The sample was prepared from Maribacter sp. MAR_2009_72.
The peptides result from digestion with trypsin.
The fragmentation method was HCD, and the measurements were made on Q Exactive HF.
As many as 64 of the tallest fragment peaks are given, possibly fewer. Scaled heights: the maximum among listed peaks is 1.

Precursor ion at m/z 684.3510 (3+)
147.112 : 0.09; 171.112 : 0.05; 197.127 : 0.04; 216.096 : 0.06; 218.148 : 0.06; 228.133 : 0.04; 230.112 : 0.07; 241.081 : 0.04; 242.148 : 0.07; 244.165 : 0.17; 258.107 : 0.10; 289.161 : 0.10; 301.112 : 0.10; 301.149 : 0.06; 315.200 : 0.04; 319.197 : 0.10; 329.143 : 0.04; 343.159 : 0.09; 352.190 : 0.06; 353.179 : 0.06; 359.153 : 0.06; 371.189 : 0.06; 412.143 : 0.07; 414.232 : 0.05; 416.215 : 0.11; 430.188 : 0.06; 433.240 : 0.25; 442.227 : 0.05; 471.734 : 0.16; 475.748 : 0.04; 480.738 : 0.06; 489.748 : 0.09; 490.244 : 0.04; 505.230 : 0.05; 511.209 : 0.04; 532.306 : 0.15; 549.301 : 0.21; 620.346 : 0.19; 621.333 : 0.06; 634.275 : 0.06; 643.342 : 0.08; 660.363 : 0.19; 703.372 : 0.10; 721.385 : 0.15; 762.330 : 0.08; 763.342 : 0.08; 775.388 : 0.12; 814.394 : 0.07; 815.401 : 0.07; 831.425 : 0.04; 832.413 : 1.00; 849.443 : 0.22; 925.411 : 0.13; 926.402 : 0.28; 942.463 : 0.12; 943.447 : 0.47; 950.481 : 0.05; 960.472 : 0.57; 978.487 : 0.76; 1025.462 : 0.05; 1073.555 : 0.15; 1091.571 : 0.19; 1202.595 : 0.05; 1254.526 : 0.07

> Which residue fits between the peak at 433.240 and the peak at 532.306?
Subtraction gives 99.066, which matches the residue mass of valine (V) (99.068).

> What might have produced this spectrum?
{"KSLGYATQEIQGDQVNTAK": "confident, 99%"}

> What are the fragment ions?
- 147.112: y1+
- 218.148: y2+
- 319.197: y3+
- 433.240: y4+
- 532.306: y5+
- 660.363: y6+
- 775.388: y7+
- 832.413: y8+
- 960.472: y9+
- 480.738: y9++
- 1073.555: y10+
- 1202.595: y11+
- 549.301: b5+
- 721.385: b7+
- 849.443: b8+
- 978.487: b9+
- 489.748: b9++
- 1091.571: b10+
- 416.215: y4-NH3+
- 643.342: y6-NH3+
- 942.463: y9-H2O+
- 943.447: y9-NH3+
- 471.734: y9-H2O++
- 703.372: b7-H2O+
- 352.190: b7-H2O++
- 831.425: b8-H2O+
- 171.112: int(LG)
- 216.096: int(NT)
- 228.133: int(QV)
- 230.112: int(TQ)
- 242.148: int(IQ)
- 258.107: int(QE)
- 301.112: int(QGD)
- 301.149: int(ATQ)
- 343.159: int(DQV)
- 353.179: int(QEI-H2O)
- 359.153: int(TQE)
- 371.189: int(QEI)

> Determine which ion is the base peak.
The peak at m/z 832.413 belongs to y8+, i.e. the last 8 residues (GDQVNTAK), charge 1+.

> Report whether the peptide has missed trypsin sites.
The chain stayed uncut after K1, which makes 1.

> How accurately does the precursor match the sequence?
By calculation the m/z is 684.3516, which means an error of -0.9 ppm.